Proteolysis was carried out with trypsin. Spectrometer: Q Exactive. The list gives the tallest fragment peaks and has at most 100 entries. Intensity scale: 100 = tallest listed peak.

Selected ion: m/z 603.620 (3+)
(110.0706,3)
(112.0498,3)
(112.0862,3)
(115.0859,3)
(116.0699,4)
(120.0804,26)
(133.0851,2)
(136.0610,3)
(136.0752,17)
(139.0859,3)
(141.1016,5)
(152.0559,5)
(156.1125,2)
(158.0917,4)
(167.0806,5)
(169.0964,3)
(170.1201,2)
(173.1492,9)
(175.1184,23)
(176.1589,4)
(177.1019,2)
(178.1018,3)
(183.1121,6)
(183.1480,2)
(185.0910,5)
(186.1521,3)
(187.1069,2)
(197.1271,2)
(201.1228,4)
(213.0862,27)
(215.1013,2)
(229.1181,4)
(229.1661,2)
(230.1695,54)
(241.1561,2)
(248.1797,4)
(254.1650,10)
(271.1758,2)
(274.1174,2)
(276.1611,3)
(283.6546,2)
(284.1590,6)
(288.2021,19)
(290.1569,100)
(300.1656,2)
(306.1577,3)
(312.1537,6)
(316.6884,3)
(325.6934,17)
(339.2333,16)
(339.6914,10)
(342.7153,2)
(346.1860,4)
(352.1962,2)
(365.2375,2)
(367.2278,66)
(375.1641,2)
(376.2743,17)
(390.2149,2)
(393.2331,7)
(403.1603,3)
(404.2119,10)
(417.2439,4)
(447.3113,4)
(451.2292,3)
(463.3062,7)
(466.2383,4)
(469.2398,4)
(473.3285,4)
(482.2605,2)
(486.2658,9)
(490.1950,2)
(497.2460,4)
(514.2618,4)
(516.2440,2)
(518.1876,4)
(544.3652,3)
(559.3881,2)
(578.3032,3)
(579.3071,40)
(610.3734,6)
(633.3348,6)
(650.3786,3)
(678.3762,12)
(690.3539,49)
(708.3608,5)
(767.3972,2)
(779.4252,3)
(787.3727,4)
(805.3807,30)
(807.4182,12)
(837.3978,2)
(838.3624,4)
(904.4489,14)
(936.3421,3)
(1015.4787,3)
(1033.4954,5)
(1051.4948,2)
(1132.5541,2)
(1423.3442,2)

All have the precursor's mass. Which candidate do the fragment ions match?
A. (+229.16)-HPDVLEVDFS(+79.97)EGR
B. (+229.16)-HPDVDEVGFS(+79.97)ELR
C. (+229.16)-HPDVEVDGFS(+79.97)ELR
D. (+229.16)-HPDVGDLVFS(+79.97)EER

Choose C, (+229.16)-HPDVEVDGFS(+79.97)ELR.

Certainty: 99%
Labelled peaks:
- immonium H, 110.0706
- immonium R-NH3, 112.0862
- immonium F, 120.0804
- y1-NH3, 158.0917
- y1, 175.1184
- int PD-CO, 185.0910
- int DV-CO, 187.1069
- int VE-CO, 201.1228
- int PD, 213.0862
- int DV, 215.1013
- int VE, 229.1181
- tag ion, 230.1695
- y2-NH3, 271.1758
- y2, 288.2021
- b3++, 290.1569
- int PDV, 312.1537
- a1, 339.2333
- b4++, 339.6914
- b1, 367.2278
- b5++, 404.2119
- y3, 417.2439
- y4-H3PO4, 486.2658
- b3, 579.3071
- y5-H3PO4, 633.3348
- a4, 650.3786
- b4, 678.3762
- y6-H3PO4, 690.3539
- a5, 779.4252
- y7-H3PO4, 805.3807
- b5, 807.4182
- y8-H3PO4, 904.4489
- y9-H3PO4, 1033.4954
- y10-H3PO4, 1132.5541